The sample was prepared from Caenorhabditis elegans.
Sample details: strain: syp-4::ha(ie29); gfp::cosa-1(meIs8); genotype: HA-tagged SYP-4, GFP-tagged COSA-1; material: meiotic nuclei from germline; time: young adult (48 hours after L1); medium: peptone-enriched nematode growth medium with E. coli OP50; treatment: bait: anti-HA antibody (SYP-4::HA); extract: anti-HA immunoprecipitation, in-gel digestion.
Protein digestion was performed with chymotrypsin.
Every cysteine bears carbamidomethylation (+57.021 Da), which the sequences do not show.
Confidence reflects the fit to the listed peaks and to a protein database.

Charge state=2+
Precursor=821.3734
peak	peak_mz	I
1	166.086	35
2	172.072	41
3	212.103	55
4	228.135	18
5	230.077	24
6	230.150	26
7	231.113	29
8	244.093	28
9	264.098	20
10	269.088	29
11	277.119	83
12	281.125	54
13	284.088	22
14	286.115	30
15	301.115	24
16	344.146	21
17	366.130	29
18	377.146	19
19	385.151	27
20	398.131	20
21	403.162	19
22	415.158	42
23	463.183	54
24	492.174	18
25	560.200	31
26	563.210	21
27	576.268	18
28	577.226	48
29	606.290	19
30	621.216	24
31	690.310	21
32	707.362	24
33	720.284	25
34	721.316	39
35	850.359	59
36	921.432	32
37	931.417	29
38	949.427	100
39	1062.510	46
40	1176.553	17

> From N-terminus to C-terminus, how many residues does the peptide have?
The peptide is 14 residues long.

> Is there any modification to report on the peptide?
No.

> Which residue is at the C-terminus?
Phenylalanine, written F.

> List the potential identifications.
TKDNFDEVINGNEF
Match probability: 0.99
Other contenders: nothing close

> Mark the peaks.
166.086: y1, 230.150: b2, 277.119: y2-H2O, 286.115: int(NGN), 301.115: int(GNE), 344.146: int(DEV), 377.146: int(DNF), 415.158: int(NGNE), 492.174: int(DNFD), 563.210: y5-NH3, 606.290: b5, 721.316: b6, 850.359: b7, 921.432: y8, 931.417: b8-H2O, 949.427: b8, 1062.510: b9, 1176.553: b10

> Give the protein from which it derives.
Protein disulfide-isomerase 2 (pdi-2, Q17770), residues 29 to 42.

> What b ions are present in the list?
b2, b5, b6, b7, b8, b9 and b10.